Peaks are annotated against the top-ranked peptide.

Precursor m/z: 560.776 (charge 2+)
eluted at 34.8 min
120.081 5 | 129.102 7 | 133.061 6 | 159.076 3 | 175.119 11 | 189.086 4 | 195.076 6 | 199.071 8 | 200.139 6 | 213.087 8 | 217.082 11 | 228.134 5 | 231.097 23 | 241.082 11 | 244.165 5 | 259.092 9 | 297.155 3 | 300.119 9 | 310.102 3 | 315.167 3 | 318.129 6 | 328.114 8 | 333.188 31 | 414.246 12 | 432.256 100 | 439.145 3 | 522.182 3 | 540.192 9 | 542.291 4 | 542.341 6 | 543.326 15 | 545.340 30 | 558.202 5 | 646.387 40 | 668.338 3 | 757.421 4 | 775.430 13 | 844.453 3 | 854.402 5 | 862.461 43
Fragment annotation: y1+ +R (175.12), y3+ +SA (333.19), y4+ +V (432.26), y5+ +L (545.34), y6+ +T (646.39), y7+ +E (775.43), y8+ +S (862.46), b2+ +EE (259.09), y4-H2O+ (414.25), y7-H2O+ (757.42), y8-H2O+ (844.45), b2-H2O+ (241.08), b3-H2O+ (328.11), b5-H2O+ (558.20), a2+ (231.10), a3+ (318.13), internal SA (159.08), internal ES-CO (189.09), internal ES-H2O (199.07), internal ES (217.08)
Top hit: EESETLVSAR
Estimated confidence: 0.99
Mods: none; Intensity explained: 76%

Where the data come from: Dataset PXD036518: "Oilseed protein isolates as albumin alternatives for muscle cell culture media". Enzyme: trypsin. Spectra were recorded on Orbitrap Exploris 480 using HCD fragmentation.